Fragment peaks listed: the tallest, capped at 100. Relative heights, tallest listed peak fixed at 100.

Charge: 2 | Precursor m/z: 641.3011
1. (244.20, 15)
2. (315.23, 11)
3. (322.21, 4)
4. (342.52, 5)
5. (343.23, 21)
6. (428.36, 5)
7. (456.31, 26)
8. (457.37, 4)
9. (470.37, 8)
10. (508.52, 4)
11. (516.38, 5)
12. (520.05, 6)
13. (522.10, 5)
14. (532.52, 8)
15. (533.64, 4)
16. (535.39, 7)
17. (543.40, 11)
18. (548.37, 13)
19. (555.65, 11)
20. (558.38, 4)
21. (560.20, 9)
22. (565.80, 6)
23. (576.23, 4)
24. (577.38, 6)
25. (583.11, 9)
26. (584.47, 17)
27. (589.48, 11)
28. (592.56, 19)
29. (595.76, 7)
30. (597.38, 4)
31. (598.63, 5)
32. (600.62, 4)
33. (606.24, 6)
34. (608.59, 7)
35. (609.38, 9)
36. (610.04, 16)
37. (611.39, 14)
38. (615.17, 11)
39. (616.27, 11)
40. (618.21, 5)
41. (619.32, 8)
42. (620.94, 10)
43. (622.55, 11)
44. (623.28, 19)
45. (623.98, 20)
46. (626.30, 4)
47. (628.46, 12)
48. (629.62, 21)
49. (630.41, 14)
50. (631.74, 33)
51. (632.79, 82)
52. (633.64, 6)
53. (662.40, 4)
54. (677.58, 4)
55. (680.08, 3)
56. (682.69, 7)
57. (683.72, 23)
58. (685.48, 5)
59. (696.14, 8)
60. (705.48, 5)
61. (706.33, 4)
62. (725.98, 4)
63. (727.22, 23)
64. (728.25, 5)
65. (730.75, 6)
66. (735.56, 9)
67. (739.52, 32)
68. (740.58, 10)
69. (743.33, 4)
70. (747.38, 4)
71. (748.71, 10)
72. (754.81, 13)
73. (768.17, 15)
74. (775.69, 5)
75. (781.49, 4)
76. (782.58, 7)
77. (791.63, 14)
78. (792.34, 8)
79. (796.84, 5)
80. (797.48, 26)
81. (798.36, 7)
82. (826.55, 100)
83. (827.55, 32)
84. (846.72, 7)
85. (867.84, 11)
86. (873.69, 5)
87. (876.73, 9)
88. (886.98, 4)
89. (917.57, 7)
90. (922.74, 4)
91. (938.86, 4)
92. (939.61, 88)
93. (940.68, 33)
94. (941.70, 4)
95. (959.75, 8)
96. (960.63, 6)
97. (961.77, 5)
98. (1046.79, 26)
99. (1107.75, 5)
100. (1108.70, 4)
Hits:
1. DAGVISGM(ox)NVM(ox)R, probability 99%
PTMs: oxidation on M8 and oxidation on M11; Theoretical neutral mass: 1280.5853 Da; Precursor error: +1.8 ppm; Bonds covered: 8 of 11; Protein: Uncharacterized protein (SELMODRAFT_187834, D8RBE2); Protein positions: 162-173; Species: Selaginella moellendorffii; Order not shown by the fragments: D1-A2, G7-M8, N9-V10
Annotated peaks: {"826.55": "y7+", "939.61": "y8+", "632.79": "parent-H2O++", "940.68": "y8+ 13C", "739.52": "y6+", "827.55": "y7+ 13C", "456.31": "b5+", "343.23": "b4+", "244.20": "b3+", "548.37": "y10++", "315.23": "a4+", "543.40": "b6+", "740.58": "y6+ 13C", "535.39": "y4+", "1107.75": "b11+", "428.36": "a5+", "322.21": "y2+", "747.38": "b8+", "457.37": "b5+ 13C", "1108.70": "b11+ 13C"}

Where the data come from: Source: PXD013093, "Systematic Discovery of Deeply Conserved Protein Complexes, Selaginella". The origin of the sample is Selaginella moellendorffii. Conditions of this sample: run type: fraction series; material: green tissue; extract: native protein extract, size exclusion chromatography; fraction: SEC fraction 12. Digestion of the proteins employed trypsin. Data were collected on Orbitrap Fusion Lumos. Fragment m/z values are accurate only to about 0.5.